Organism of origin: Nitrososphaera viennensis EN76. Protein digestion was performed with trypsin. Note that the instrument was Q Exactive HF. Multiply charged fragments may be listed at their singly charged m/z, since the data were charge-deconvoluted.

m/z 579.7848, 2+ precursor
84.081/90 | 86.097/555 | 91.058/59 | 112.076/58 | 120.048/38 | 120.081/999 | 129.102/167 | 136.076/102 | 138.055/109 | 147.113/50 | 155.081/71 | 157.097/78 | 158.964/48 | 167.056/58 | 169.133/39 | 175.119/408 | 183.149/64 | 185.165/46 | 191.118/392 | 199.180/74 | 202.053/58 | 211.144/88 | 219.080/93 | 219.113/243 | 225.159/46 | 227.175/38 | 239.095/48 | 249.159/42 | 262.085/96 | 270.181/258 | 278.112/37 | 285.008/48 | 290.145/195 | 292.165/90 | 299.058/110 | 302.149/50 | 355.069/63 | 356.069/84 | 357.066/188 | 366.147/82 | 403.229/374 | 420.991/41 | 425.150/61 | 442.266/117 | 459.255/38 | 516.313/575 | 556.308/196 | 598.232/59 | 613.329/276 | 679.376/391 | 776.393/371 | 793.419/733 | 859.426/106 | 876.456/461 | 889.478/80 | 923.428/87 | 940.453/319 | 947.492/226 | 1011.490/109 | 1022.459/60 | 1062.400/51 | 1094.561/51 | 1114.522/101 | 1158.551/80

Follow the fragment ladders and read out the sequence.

Neutral precursor mass: 1157.555 Da, from m/z 579.7848 at charge 2+.

y-ion ladder, read starting at the C-terminus, from H2O plus a proton (19.018):
y1 175.119: +156.101 = R
y2 290.145: +115.026 = D
y3 403.229: +113.084 = L/I
y4 516.313: +113.084 = L/I
y5 679.376: +163.063 = Y
y6 793.419: +114.043 = N
y7 940.453: +147.034 = M(+15.99)
y8 1011.490: +71.037 = A
Step from the last y ion to MH+: 147.07 = F

b ions read from the N-terminal end; the starting point is a proton (1.007):
b2 219.113: +218.106 = possibly A + F (order not shown)
b3 366.147: +147.034 = M(+15.99)

Peptide: FAM[Oxidation]NYLIDR | calculated mass: 1157.554 Da. The ladders do not distinguish L from I.

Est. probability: 99%
Identified fragments:
imm L/I	86.097
imm F	120.081
imm Y	136.076
y1+	175.119
a2+	191.118
internal LI-CO	199.180
internal AM[Oxidation]	219.080
b2+	219.113
internal LI	227.175
internal M[Oxidation]N	262.085
internal NY	278.112
y2+	290.145
b3-CH4SO+	302.149
b3+	366.147
y3+	403.229
internal M[Oxidation]NY	425.150
y4+	516.313
y5+	679.376
y6-NH3+	776.393
y6+	793.419
y7-CH4SO+	876.456
y7-NH3+	923.428
y7+	940.453
y8-CH4SO+	947.492
y8+	1011.490